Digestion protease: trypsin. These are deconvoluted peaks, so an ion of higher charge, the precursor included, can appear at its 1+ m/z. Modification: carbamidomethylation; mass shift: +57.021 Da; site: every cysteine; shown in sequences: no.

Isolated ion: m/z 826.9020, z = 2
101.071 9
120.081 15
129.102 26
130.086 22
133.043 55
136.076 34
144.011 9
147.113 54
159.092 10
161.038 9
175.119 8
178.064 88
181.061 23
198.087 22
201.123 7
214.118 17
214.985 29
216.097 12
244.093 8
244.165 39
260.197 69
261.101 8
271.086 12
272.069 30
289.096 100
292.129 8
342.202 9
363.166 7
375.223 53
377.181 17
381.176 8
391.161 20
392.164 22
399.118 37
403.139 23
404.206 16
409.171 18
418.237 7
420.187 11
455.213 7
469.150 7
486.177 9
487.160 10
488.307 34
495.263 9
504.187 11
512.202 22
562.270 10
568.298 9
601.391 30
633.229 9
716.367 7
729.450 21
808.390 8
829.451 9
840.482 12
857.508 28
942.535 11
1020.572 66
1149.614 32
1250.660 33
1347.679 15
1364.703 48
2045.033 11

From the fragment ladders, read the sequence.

The precursor m/z of 826.9020 at charge 2+ translates to a neutral mass of 1651.789 Da.

y ladder, read from the C-terminal end, beginning with water plus a proton (19.018):
y1 147.113: +128.095 = K
y2 260.197: +113.084 = L/I
y3 375.223: +115.026 = D
y4 488.307: +113.084 = L/I
y5 601.391: +113.084 = L/I
y6 729.450: +128.059 = Q
y7 857.508: +128.058 = Q
y8 1020.572: +163.064 = Y
y9 1149.614: +129.042 = E
y10 1250.660: +101.046 = T
y11 1364.703: +114.043 = N
Between the last y ion and the whole peptide (MH+): 288.09 = maybe C(+57.02) + Q; order not shown

Beginning at a proton (1.007), read the b ions from the N-terminus:
b2 289.096: +288.089 = maybe C(+57.02) + Q; order not shown
b3 403.139: +114.043 = N
b4 504.187: +101.048 = T
b5 633.229: +129.042 = E

That gives (288.089 Da)NTEYQQLLDLK; these steps do not settle the rest. Each L may be isoleucine.

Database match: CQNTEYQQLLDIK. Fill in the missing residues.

- C[Carbamidomethyl]Q: calculated 288.089, observed 288.089
Total: 1651.788 Da calculated, 1651.789 Da from the precursor.

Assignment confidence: confident
What each peak is: imm. Q 101.07, y1-H2O 129.10, y1-NH3 130.09, a1 133.04, imm. Y 136.08, y1 147.11, NT-H2O internal 198.09, NT internal 216.10, y2 260.20, a2 261.10, b2-H2O 271.09, b2-NH3 272.07, b2 289.10, YQ internal 292.13, LLD internal 342.20, y3 375.22, b3 403.14, YQQ internal 420.19, b4-H2O 486.18, b4-NH3 487.16, y4 488.31, b4 504.19, y5 601.39, b5 633.23, y6 729.45, y7-NH3 840.48, y7 857.51, y8 1020.57, y9 1149.61, y10 1250.66, y11-NH3 1347.68, y11 1364.70